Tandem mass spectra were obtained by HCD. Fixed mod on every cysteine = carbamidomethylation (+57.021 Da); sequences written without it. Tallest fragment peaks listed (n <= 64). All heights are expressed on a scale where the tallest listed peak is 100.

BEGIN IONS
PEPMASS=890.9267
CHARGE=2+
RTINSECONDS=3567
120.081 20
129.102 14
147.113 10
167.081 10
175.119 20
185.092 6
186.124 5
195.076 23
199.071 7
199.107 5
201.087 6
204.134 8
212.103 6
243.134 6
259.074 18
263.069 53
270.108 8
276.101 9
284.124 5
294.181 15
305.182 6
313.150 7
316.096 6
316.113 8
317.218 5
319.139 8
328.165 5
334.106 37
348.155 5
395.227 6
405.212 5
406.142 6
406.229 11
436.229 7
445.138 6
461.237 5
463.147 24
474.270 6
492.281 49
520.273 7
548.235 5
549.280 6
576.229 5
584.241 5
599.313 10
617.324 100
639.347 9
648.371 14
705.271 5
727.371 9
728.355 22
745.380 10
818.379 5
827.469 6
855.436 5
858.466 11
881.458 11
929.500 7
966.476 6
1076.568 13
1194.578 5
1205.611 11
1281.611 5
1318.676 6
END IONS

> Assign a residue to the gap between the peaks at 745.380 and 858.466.
A difference of 113.086 is observed; it matches leucine or isoleucine (L/I), residue mass 113.084.

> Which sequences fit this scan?
M[+15.9949]DAELEFAIQPNTTGK
How sure: 99%
Competing matches: none found

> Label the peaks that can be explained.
{"120.081": "F immonium", "129.102": "y1-H2O", "147.113": "y1", "186.124": "y2-H2O", "199.071": "b2-CH4SO", "201.087": "int(AE)", "204.134": "y2", "212.103": "int(PN)", "243.134": "int(EL)", "263.069": "b2", "270.108": "b3-CH4SO", "305.182": "y3", "313.150": "int(PNT)", "316.096": "b3-H2O", "316.113": "int(DAE)", "334.106": "b3", "348.155": "int(EFA)", "406.229": "y4", "445.138": "b4-H2O", "461.237": "int(LEFA)", "463.147": "b4", "520.273": "y5", "548.235": "a5", "576.229": "b5", "599.313": "y6-H2O", "617.324": "y6", "705.271": "b6", "727.371": "y7-H2O", "728.355": "y7-NH3", "745.380": "y7", "858.466": "y8", "929.500": "y9", "1076.568": "y10", "1205.611": "y11", "1318.676": "y12"}

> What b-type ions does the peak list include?
b2, b3, b4, b5 and b6.